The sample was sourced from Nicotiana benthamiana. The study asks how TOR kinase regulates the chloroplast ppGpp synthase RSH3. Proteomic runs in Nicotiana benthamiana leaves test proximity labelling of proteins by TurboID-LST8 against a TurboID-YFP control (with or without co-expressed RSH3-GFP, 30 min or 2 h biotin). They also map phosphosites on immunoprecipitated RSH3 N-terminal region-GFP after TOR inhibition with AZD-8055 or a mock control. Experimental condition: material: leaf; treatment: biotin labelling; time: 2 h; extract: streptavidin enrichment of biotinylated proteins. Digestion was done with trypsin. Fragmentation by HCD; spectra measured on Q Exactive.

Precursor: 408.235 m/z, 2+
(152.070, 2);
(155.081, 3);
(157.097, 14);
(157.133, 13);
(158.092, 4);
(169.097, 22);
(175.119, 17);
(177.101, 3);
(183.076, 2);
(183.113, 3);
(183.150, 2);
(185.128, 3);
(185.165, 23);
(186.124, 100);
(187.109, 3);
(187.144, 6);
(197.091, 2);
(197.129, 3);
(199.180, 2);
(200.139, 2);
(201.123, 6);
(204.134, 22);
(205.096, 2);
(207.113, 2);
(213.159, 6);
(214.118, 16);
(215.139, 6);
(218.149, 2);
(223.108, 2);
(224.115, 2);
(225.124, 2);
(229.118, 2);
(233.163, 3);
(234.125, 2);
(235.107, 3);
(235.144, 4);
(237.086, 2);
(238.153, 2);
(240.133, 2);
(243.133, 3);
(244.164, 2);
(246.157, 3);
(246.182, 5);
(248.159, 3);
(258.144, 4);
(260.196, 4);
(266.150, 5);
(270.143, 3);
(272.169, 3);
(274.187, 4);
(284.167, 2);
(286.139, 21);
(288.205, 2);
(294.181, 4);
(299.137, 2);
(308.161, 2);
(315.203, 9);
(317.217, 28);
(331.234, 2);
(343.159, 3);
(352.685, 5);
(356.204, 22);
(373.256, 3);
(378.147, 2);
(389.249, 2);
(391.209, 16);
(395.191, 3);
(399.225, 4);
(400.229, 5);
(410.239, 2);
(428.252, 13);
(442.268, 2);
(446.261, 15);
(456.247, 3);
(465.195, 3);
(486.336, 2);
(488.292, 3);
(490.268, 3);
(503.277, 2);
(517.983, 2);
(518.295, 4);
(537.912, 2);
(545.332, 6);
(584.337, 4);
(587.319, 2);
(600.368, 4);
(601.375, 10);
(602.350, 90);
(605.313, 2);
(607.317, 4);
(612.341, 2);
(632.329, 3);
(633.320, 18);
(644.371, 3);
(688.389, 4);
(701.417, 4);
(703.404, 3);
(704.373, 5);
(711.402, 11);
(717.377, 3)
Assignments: {"y2 +GK": 204.13, "y3 +L": 317.22, "y4 +E": 446.26, "y5 +V": 545.33, "y6 +G": 602.35, "y7 +V": 701.42, "b2 +NV": 214.12, "b6": 612.34, "y2-17": 187.11, "y4-18": 428.25, "y6-18": 584.34, "b2-17": 197.09, "a2": 186.12, "parent-18^2": 399.23, "internal VG": 157.10, "internal VE-28": 201.12, "internal EL-28": 215.14, "internal EL-18": 225.12, "internal VE": 229.12, "internal EL": 243.13, "internal GVE": 286.14}
Best hit: NVGVELGK - very strong, 99%
Monoisotopic mass: 814.4549 Da
Explained intensity: 50%
Precursor neutral mass: 814.455 Da
Stretches of unproven order: G7-K8